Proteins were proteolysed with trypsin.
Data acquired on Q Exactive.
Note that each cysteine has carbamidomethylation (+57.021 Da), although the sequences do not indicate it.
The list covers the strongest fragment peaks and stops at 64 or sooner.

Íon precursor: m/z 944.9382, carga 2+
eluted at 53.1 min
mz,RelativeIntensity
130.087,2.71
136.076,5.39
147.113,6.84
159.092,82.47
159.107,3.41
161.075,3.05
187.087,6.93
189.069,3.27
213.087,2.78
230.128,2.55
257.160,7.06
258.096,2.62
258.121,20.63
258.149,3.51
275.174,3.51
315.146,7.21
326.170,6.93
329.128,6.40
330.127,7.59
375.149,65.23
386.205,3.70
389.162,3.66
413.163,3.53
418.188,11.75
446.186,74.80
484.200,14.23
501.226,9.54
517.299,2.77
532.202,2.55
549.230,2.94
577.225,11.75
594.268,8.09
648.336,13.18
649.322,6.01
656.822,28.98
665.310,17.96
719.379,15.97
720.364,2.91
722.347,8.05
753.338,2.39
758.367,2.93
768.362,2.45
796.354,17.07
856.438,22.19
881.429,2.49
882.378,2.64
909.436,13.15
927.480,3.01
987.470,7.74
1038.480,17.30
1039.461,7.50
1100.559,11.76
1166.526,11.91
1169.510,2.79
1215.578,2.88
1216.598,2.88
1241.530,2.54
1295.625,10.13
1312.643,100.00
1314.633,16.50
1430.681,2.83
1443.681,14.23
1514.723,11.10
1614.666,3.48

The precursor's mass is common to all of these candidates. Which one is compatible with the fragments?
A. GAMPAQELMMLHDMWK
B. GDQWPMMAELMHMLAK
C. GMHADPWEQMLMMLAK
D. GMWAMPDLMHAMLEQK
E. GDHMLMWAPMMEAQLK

D, that is, GMWAMPDLMHAMLEQK. Matching the b and y ions to the spectrum gives 1 for A, 1 for B, 2 for C, 19 for D and 3 for E.

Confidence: confident
Annotation:
1312.643 y11
159.092 immonium W
446.186 b4
375.149 b3
656.822 y11++
856.438 y7
665.310 internal-PDLMHA
719.379 y6
1443.681 y12
648.336 y5
1100.559 y9
418.188 a4
577.225 b5
1514.723 y13
1295.625 y11-NH3
594.268 internal-PDLMH
722.347 y12++
987.470 y8
257.160 y2-H2O
326.170 internal-PDL
147.113 y1
386.205 y3-H2O
389.162 internal-MWA
258.149 y2-NH3
275.174 y2
189.069 b2
161.075 a2
549.230 a5
1215.578 y10
213.087 internal-PD
517.299 y4
130.087 y1-NH3
1241.530 b11